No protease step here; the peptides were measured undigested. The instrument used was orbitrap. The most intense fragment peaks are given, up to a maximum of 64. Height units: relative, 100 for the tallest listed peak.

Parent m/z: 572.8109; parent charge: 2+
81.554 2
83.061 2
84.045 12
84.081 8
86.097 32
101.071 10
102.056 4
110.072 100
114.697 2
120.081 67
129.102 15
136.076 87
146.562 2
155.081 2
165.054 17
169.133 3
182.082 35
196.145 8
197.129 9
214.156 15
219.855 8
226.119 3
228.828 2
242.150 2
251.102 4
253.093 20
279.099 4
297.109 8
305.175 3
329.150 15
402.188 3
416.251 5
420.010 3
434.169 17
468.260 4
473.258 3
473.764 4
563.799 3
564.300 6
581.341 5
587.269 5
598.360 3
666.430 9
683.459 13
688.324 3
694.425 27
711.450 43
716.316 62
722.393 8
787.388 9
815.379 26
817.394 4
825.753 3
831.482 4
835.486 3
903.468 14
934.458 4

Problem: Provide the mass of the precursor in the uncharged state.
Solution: The neutral mass is 1143.607 Da, from (m/z − 1.00728) × 2.

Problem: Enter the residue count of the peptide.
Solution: 9 amino acid residues.

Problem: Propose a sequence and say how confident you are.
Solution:
1. QLSRLLHDY: 99%

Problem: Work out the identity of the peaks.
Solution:
| m/z | ion |
|---|---|
| 84.045 | imm Q-NH3 |
| 86.097 | imm L/I |
| 101.071 | a1 |
| 110.072 | imm H |
| 136.076 | imm Y |
| 182.082 | y1 |
| 214.156 | a2 |
| 242.150 | b2 |
| 253.093 | int HD |
| 279.099 | y2-H2O |
| 297.109 | y2 |
| 416.251 | b7-NH3^2 |
| 434.169 | y3 |
| 468.260 | b4-NH3 |
| 473.764 | b8-NH3^2 |
| 563.799 | prec-H2O^2 |
| 564.300 | prec-NH3^2 |
| 581.341 | b5-NH3 |
| 598.360 | b5 |
| 683.459 | a6 |
| 694.425 | b6-NH3 |
| 711.450 | b6 |
| 831.482 | b7-NH3 |
| 903.468 | y7 |

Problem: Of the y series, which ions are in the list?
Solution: y1, y2, y3 and y7.

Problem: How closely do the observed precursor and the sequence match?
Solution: The calculated value is m/z 572.8091, and the resulting error is +3.1 ppm.